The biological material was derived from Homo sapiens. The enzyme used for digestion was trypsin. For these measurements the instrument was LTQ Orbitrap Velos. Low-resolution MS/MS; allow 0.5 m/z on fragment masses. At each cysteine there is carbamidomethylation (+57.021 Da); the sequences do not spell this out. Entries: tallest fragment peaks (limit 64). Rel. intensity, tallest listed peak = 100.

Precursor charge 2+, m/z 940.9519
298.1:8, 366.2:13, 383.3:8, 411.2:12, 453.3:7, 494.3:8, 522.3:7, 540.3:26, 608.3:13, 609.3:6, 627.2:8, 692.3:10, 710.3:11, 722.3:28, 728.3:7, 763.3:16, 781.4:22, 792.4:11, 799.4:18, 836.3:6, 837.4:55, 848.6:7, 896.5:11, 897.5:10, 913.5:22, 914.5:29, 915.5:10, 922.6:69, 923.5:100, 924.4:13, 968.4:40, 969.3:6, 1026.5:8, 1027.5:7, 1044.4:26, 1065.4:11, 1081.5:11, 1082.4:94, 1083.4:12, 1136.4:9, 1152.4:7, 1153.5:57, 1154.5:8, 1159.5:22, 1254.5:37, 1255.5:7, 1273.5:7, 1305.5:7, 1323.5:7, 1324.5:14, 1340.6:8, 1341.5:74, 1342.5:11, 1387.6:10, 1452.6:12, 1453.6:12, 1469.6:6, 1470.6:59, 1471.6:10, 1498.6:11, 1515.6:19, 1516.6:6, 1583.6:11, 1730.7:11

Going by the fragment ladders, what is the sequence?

The precursor m/z of 940.9519 at charge 2+ translates to a neutral mass of 1879.889 Da.

The y-ion series, read from the C-terminus, with a start of 19.018 (water plus a proton):
y ion 366.2: +347.2 = a gap, not read here
y ion 494.3: +128.1 = K/Q
y ion 608.3: +114.0 = N
y ion 722.3: +114.0 = N
y ion 837.4: +115.1 = D
y ion 968.4: +131.0 = M
y ion 1082.4: +114.0 = N
y ion 1153.5: +71.1 = A
y ion 1254.5: +101.0 = T
y ion 1341.5: +87.0 = S
y ion 1470.6: +129.1 = E
y ion 1583.6: +113.0 = L/I
Last y -> MH+ (whole peptide): 297.3 = a gap consistent with C(+57.02) + H

Take a proton (1.007) as the start and read the b series from the N-terminus:
b ion 298.1: +297.1 = a gap consistent with C(+57.02) + H
b ion 411.2: +113.1 = L/I
b ion 540.3: +129.1 = E
b ion 627.2: +86.9 = S
b ion 728.3: +101.1 = T
b ion 799.4: +71.1 = A
b ion 913.5: +114.1 = N
b ion 1044.4: +130.9 = M
b ion 1159.5: +115.1 = D
b ion 1273.5: +114.0 = N
b ion 1387.6: +114.1 = N
b ion 1515.6: +128.0 = K/Q
b ion 1730.7: +215.1 = a gap consistent with K/Q + S, or N + T
Last b ion to MH+ minus water: 132.2 = a gap, not read here

These steps get as far as <gap 297.1>LESTANMDNN(K/Q)<gap 215.1><gap 132.2>, leaving the gaps open. Leu and Ile weigh the same, so both are written L.

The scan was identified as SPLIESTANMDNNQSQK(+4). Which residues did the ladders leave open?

SPL accounts for the 297.1 gap (calc. 297.169).
SQ accounts for the 215.1 gap (calc. 215.091).
K(+4) accounts for the 132.2 gap (calc. 132.120).
Calculated mass 1879.888 Da; observed 1879.889 Da.

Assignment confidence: secure, 99%
Peaks accounted for:
366.2 y3+
494.3 y4+
608.3 y5+
722.3 y6+
837.4 y7+
968.4 y8+
1082.4 y9+
1153.5 y10+
1254.5 y11+
1341.5 y12+
1470.6 y13+
1583.6 y14+
792.4 y14++
298.1 b3+
411.2 b4+
540.3 b5+
627.2 b6+
728.3 b7+
799.4 b8+
913.5 b9+
1044.4 b10+
1159.5 b11+
1273.5 b12+
1387.6 b13+
1515.6 b14+
1730.7 b16+
1065.4 y9-NH3+
1136.4 y10-NH3+
1323.5 y12-H2O+
1324.5 y12-NH3+
1452.6 y13-H2O+
522.3 b5-H2O+
710.3 b7-H2O+
781.4 b8-H2O+
1026.5 b10-H2O+
1498.6 b14-NH3+
383.3 a4+
969.3 y8+ M+1
1083.4 y9+ M+1
1154.5 y10+ M+1
1342.5 y12+ M+1
1453.6 y13-H2O+ M+1
1471.6 y13+ M+1
1516.6 b14+ M+1